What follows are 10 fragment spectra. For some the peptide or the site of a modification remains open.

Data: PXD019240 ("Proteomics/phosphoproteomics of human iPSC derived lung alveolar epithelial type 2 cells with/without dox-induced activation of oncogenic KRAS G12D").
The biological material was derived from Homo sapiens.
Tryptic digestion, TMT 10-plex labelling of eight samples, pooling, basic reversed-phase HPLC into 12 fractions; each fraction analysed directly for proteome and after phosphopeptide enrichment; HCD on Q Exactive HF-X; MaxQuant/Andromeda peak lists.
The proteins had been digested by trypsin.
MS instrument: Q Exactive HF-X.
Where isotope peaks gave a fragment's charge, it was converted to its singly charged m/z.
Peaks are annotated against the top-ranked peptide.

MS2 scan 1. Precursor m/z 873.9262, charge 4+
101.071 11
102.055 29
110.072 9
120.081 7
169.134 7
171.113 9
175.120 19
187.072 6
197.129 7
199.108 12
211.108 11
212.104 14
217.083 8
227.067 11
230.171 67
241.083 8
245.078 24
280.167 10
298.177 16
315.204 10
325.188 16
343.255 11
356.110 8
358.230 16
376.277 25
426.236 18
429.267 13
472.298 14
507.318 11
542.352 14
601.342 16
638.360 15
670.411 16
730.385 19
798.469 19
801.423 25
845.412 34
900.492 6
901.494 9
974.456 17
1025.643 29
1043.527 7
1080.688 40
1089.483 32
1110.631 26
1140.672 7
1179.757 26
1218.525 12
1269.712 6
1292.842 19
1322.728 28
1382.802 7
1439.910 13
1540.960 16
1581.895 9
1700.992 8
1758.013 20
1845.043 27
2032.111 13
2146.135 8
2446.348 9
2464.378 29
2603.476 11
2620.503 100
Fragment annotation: 175.120 -> y1 +R, 1080.688 -> y7, 1179.757 -> y8 +V, 1292.842 -> y9 +L, 1439.910 -> y10 +F, 1540.960 -> y11 +T, 1700.992 -> y12 +C(cam), 1758.013 -> y13 +G, 1845.043 -> y14 +S, 2146.135 -> y17 +DGE, 343.255 -> b1 +(tmt)-L, 472.298 -> b2 +E, 601.342 -> b3 +E, 730.385 -> b4 +E, 845.412 -> b5 +D, 974.456 -> b6 +E, 1089.483 -> b7 +D, 1218.525 -> b8 +E, 101.071 -> immonium Q, 102.055 -> immonium E, 110.072 -> immonium H, 120.081 -> immonium F, 230.171 -> cleaved tag
First choice: (tmt)-LEEEDEDEEDGESGC(cam)TFLVGLIQK(tmt)HR
Confidence in the match: firm, 99%

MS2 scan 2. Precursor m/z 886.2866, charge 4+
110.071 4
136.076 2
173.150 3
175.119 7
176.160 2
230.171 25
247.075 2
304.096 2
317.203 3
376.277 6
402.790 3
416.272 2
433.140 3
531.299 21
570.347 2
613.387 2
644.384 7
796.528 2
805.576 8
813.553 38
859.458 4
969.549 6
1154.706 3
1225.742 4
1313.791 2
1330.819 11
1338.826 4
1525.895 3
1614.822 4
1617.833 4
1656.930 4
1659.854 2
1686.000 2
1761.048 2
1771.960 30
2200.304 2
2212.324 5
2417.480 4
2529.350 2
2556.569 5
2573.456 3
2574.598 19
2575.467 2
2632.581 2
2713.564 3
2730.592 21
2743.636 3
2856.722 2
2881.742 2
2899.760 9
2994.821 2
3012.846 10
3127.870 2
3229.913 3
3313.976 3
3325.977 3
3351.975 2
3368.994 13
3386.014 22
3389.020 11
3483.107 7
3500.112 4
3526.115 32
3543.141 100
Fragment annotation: -
First choice: unassigned

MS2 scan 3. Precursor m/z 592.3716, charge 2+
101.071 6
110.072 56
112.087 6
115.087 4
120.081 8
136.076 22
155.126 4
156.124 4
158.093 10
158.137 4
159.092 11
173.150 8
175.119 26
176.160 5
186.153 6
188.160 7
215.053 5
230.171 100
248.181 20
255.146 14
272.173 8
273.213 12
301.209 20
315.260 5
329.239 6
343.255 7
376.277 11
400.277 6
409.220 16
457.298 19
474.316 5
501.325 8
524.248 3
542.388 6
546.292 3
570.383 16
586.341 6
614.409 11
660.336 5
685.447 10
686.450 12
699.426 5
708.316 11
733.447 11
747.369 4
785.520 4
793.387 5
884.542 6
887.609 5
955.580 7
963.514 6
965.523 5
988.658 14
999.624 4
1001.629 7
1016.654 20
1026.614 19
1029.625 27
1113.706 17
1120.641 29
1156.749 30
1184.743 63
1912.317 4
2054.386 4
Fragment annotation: 175.119 -> y1 +R, 272.173 -> y2 +P, 301.209 -> b1 +(tmt)-A, 400.277 -> b2 +V, 501.325 -> b3 +T, 614.409 -> b4 +L, 685.447 -> b5 +A, 158.093 -> y1-NH3, 255.146 -> y2-NH3, 273.213 -> a1, 101.071 -> immonium Q, 112.087 -> immonium R-NH3, 230.171 -> cleaved tag
First choice: (tmt)-AVTLAVQPR
Confidence in the match: good, 90%

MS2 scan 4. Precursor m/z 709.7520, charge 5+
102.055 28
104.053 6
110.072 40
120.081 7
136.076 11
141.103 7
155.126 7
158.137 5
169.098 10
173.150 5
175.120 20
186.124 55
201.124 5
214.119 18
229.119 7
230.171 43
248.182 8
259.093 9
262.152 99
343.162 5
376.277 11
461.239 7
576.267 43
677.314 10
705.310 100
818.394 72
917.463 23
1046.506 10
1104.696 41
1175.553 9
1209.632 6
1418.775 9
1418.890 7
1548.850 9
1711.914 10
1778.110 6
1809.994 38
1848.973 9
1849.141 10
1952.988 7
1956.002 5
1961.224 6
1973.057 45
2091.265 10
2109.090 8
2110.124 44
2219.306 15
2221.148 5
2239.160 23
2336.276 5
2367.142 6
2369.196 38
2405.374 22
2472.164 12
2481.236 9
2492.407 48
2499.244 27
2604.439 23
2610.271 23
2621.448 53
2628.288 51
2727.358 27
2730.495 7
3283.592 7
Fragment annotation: 175.120 -> y1 +R, 262.152 -> y2 +S, 1209.632 -> y9, 1809.994 -> y12 +GK(tmt)W, 1973.057 -> y13 +Y, 2110.124 -> y14 +H, 2239.160 -> y15 +E, 2499.244 -> y17 +EM, 2628.288 -> y18 +E, 2727.358 -> y19 +V, 461.239 -> b2 +(tmt)-AC(cam), 576.267 -> b3 +D, 705.310 -> b4 +E, 818.394 -> b5 +L, 917.463 -> b6 +V, 1046.506 -> b7 +E, 1175.553 -> b8 +E, 3283.592 -> b22, 2221.148 -> y15-H2O, 2481.236 -> y17-H2O, 2610.271 -> y18-H2O, 677.314 -> a4, 201.124 -> internal-VE-CO, 229.119 -> internal-VE, 259.093 -> internal-EE, 102.055 -> immonium E, 104.053 -> immonium M, 110.072 -> immonium H, 136.076 -> immonium Y, 230.171 -> cleaved tag
First choice: (tmt)-AC(cam)DELVEEMEHYGK(tmt)WSGGK(tmt)HHDSR
Confidence in the match: firm, 99%

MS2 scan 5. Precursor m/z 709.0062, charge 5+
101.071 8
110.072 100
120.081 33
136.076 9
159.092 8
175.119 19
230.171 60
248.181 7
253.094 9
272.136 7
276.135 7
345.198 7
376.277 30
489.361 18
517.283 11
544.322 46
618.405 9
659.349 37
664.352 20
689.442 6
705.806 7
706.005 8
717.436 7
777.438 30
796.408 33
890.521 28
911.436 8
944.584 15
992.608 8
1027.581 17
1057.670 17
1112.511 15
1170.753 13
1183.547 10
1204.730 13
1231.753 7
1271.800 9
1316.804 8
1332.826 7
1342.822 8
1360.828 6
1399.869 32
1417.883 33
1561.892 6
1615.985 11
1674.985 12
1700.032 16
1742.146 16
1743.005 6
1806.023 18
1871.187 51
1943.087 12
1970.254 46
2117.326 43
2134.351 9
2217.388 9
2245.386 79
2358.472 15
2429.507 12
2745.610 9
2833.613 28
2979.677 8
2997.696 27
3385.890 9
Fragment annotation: 175.119 -> y1 +R, 544.322 -> y5, 659.349 -> y6 +D, 796.408 -> y7 +H, 911.436 -> y8 +D, 1112.511 -> y10 +SN, 1183.547 -> y11 +A, 345.198 -> b1 +(tmt)-D, 944.584 -> b4 +LK(tmt)E, 1057.670 -> b5 +I, 1170.753 -> b6 +L, 1271.800 -> b7 +T, 1742.146 -> b9 +LK(tmt), 1871.187 -> b10 +E, 1970.254 -> b11 +V, 2117.326 -> b12 +F, 2245.386 -> b13 +Q, 2358.472 -> b14 +I, 2429.507 -> b15 +A, 2745.610 -> b18 +SND, 2997.696 -> b20 +HD, 272.136 -> y2-NH3, 2979.677 -> b20-H2O, 2217.388 -> a13, 253.094 -> internal-DH, 276.135 -> internal-FQ, 101.071 -> immonium Q, 110.072 -> immonium H, 120.081 -> immonium F, 230.171 -> cleaved tag
First choice: (tmt)-DLK(tmt)EILTLK(tmt)EVFQIASNDHDAAINR
Confidence in the match: firm, 99%

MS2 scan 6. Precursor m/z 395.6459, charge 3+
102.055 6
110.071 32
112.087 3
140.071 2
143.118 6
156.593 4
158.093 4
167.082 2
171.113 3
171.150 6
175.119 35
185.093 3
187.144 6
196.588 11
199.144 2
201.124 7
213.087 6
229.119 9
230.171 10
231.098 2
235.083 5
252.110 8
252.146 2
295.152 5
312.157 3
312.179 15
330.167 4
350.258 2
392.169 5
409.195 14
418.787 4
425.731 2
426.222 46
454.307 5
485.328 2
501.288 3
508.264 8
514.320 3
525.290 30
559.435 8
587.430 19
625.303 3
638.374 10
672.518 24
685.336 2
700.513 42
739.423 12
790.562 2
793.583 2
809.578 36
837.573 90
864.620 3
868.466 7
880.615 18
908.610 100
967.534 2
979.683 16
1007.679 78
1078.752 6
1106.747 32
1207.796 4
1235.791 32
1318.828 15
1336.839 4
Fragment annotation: -
First choice: none found

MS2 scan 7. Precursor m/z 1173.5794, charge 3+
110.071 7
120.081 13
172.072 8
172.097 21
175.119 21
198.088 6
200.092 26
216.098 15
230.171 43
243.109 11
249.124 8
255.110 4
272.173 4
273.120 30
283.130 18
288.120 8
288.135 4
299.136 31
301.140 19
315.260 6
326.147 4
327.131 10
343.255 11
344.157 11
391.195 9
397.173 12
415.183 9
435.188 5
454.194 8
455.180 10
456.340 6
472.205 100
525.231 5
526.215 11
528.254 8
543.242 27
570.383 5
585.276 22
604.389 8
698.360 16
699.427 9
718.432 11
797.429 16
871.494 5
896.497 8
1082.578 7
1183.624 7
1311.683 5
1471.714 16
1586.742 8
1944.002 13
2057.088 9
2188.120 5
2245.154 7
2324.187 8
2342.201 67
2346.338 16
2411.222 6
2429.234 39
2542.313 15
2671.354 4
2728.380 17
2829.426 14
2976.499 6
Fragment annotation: -
First choice: unknown

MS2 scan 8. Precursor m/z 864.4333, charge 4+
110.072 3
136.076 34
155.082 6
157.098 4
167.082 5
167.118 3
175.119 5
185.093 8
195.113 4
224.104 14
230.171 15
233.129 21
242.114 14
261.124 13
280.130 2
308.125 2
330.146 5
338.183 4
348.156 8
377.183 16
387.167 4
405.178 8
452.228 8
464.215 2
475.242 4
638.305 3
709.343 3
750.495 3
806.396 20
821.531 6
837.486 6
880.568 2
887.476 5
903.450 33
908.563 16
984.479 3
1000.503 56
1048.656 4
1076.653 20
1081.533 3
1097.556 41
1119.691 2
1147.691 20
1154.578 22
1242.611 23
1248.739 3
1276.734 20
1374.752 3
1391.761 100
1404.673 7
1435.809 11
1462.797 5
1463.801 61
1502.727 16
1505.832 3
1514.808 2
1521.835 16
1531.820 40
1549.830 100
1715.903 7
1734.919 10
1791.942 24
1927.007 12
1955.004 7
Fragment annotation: 175.119 -> y1 +R, 338.183 -> y2 +Y, 475.242 -> y3 +H, 638.305 -> y4 +Y, 709.343 -> y5 +A, 806.396 -> y6 +P, 903.450 -> y7 +P, 452.228 -> y7++, 1000.503 -> y8 +P, 1097.556 -> y9 +P, 1154.578 -> y10 +G, 1404.673 -> y12 +YS, 750.495 -> b2 +(tmt)-YK(tmt), 821.531 -> b3 +A, 908.563 -> b4 +S, 1076.653 -> b6 +PA, 1147.691 -> b7 +A, 1276.734 -> b8 +E, 1391.761 -> b9 +D, 1462.797 -> b10 +A, 1549.830 -> b11 +S, 1531.820 -> b11-H2O, 1715.903 -> b13-H2O, 880.568 -> a4, 1048.656 -> a6, 1119.691 -> a7, 1248.739 -> a8, 1521.835 -> a11, 155.082 -> internal-GP, 157.098 -> internal-SP-CO, 167.082 -> internal-SP-H2O, 167.118 -> internal-PP-CO, 185.093 -> internal-SP, 195.113 -> internal-PP, 224.104 -> internal-PSG-H2O, 233.129 -> internal-YP-CO, 242.114 -> internal-PSG, 261.124 -> internal-YP, 308.125 -> internal-SGY, 330.146 -> internal-PYS-H2O, 348.156 -> internal-PYS, 405.178 -> internal-PSGY, 110.072 -> immonium H, 136.076 -> immonium Y, 230.171 -> cleaved tag
First choice: (tmt)-YK(tmt)ASPAAEDASPSGYPYSGPPPPAYHYR
Confidence in the match: firm, 99%

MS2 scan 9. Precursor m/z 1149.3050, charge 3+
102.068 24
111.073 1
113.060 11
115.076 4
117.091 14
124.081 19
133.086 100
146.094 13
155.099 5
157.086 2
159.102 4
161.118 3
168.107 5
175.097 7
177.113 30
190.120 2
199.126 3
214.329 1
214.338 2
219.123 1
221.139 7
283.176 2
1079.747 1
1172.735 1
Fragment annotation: -
First choice: not identified

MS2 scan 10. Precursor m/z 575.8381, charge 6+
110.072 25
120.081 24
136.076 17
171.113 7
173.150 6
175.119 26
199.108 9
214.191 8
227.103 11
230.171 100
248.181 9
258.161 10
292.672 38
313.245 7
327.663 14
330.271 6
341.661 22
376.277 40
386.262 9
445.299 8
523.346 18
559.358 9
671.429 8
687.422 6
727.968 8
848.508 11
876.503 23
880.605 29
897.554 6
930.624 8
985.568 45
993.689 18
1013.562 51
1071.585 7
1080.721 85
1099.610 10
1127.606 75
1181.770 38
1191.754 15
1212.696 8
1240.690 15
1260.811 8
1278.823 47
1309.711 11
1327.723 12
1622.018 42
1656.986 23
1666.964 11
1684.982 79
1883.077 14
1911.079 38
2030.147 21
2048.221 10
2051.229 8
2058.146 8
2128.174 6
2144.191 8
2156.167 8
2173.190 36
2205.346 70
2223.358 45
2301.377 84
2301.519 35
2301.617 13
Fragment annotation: 376.277 -> y1 +K(tmt), 523.346 -> y2 +F, 880.605 -> y3 +K(tmt), 993.689 -> y4 +I, 1080.721 -> y5 +S, 1181.770 -> y6 +T, 1278.823 -> y7 +P, 876.503 -> b3 +(tmt)-K(tmt)C(cam)E, 1013.562 -> b4 +H, 1127.606 -> b5 +N, 1240.690 -> b6 +L, 1327.723 -> b7 +S, 1684.982 -> b8 +K(tmt), 1911.079 -> b10 +PE, 2058.146 -> b11 +F, 1260.811 -> y7-H2O, 1309.711 -> b7-H2O, 1666.964 -> b8-H2O, 848.508 -> a3, 985.568 -> a4, 1099.610 -> a5, 1212.696 -> a6, 1656.986 -> a8, 1883.077 -> a10, 2030.147 -> a11, 171.113 -> internal-PT-CO, 199.108 -> internal-PT, 227.103 -> internal-PE, 445.299 -> internal-SK(tmt), 110.072 -> immonium H, 120.081 -> immonium F, 230.171 -> cleaved tag
First choice: (tmt)-K(tmt)C(cam)EHNLSK(tmt)PEFNPTSIK(tmt)FK(tmt)
Confidence in the match: firm, 99%